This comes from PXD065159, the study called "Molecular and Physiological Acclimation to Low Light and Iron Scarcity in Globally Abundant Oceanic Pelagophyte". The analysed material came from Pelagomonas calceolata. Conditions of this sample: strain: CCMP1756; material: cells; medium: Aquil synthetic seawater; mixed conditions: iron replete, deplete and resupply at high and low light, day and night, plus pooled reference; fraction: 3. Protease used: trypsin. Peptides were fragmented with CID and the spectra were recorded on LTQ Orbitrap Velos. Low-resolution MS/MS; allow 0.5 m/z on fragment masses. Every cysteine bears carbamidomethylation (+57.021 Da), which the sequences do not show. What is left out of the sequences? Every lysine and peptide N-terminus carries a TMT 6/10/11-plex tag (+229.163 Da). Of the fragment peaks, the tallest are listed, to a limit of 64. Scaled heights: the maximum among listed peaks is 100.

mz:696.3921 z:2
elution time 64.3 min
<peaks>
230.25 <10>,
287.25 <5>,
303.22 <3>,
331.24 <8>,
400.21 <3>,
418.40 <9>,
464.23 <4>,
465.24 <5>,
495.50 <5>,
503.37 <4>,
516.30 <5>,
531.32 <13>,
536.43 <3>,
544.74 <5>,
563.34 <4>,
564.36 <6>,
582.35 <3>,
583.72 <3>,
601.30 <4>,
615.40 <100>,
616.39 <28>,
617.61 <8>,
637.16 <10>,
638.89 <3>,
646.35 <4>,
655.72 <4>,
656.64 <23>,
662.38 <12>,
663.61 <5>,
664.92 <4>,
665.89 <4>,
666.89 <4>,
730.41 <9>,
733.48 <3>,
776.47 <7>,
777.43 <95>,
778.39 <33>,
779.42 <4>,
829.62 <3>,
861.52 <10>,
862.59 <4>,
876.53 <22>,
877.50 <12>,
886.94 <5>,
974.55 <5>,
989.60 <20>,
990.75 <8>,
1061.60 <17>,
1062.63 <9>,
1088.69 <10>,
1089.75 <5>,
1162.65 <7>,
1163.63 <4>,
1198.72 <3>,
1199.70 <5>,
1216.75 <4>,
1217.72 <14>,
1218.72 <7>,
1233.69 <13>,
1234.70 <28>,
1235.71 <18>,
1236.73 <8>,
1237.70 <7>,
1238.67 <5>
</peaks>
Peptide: TSLMDVLVER, probability 0.99
Elemental formula: C57[13C]4H107N14[15N]O19S
Error: +0.3 ppm
Explained intensity: 66%
Cleavages seen: 9 of 9
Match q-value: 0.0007
Stretches of unproven order: none
Interpreted peaks:
* 516.30 = y4
* 615.40 = y5
* 730.41 = y6
* 861.52 = y7
* 974.55 = y8
* 1061.60 = y9
* 331.24 = b1
* 418.40 = b2
* 531.32 = b3
* 662.38 = b4
* 777.43 = b5
* 876.53 = b6
* 989.60 = b7
* 1088.69 = b8
* 1217.72 = b9
* 287.25 = y2-NH3
* 400.21 = b2-H2O
* 1199.70 = b9-H2O
* 303.22 = a1
* 503.37 = a3
* 616.39 = y5 isotope
* 778.39 = b5 isotope
* 862.59 = y7 isotope
* 877.50 = b6 isotope
* 990.75 = b7 isotope
* 1062.63 = y9 isotope
* 1089.75 = b8 isotope
* 1218.72 = b9 isotope